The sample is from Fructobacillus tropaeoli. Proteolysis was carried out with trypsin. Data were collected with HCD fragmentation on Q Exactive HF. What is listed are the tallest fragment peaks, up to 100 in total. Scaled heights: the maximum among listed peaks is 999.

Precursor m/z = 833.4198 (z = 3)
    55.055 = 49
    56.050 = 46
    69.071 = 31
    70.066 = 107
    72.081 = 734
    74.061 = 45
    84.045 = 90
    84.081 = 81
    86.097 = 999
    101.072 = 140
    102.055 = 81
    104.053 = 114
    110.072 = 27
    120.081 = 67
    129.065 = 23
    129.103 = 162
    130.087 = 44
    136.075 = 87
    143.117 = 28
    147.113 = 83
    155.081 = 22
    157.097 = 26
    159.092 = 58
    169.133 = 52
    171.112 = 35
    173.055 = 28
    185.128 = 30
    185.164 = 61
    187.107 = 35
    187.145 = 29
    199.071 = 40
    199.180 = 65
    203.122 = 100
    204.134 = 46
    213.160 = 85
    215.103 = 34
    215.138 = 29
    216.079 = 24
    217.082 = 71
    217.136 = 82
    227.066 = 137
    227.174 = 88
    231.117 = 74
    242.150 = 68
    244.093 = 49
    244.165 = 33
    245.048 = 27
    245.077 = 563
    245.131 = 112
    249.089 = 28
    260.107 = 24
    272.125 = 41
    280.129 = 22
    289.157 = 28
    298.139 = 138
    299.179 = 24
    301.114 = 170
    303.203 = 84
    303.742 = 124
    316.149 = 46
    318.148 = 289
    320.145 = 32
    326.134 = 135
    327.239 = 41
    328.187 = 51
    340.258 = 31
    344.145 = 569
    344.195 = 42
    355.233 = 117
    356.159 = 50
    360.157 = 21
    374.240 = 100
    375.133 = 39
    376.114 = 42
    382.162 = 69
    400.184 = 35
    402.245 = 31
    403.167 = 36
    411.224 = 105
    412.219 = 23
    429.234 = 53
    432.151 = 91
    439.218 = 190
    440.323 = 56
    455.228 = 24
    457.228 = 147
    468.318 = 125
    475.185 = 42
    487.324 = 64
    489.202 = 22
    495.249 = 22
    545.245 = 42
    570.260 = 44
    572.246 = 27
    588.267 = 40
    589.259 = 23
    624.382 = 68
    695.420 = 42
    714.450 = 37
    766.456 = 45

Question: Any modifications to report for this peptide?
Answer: No, nothing to report.

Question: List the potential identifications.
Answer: EDVLMVGDQMLTDVWAAHLAGVK (confidence 99%)

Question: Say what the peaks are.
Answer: 72.081 = imm V; 74.061 = y1++; 84.045 = imm E-H2O; 84.081 = imm K-NH3; 86.097 = imm L/I; 101.072 = imm Q; 102.055 = a1; 104.053 = imm M; 110.072 = imm H; 129.065 = internal AG; 129.103 = y1-H2O; 130.087 = y1-NH3; 147.113 = y1; 157.097 = internal VG; 159.092 = imm W; 173.055 = internal GD; 185.128 = internal LA; 185.164 = internal VL-CO; 187.107 = internal DV-CO; 187.145 = internal LT-CO; 203.122 = internal MV-CO; 213.160 = internal VL; 215.103 = internal DV; 215.138 = internal LT; 217.082 = a2; 217.136 = internal LM-CO; 227.066 = b2-H2O; 231.117 = internal MV; 242.150 = internal LAG; 244.093 = internal DQ; 244.165 = y5++; 245.077 = b2; 245.131 = internal LM; 260.107 = internal QM; 272.125 = internal VGD; 301.114 = internal GDQ; 303.203 = y3; 316.149 = a3; 326.134 = b3-H2O; 328.187 = internal DVL; 344.145 = b3; 374.240 = y4; 375.133 = internal DQM; 400.184 = internal VGDQ; 403.167 = internal MVGD; 429.234 = a4; 432.151 = internal GDQM; 439.218 = b4-H2O; 457.228 = b4; 487.324 = y5; 570.260 = b5-H2O; 588.267 = b5; 624.382 = y6; 695.420 = y7; 766.456 = y8

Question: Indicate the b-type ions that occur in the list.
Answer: b2, b3, b4 and b5.

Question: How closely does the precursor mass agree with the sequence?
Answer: Against the calculated m/z of 833.4188, the error is +1.2 ppm.

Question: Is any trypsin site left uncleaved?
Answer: Missed cleavages: none.

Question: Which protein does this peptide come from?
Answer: HAD superfamily (YqeG) (FTRO_0060300, A0A3F3H1X1), residues 111 to 133.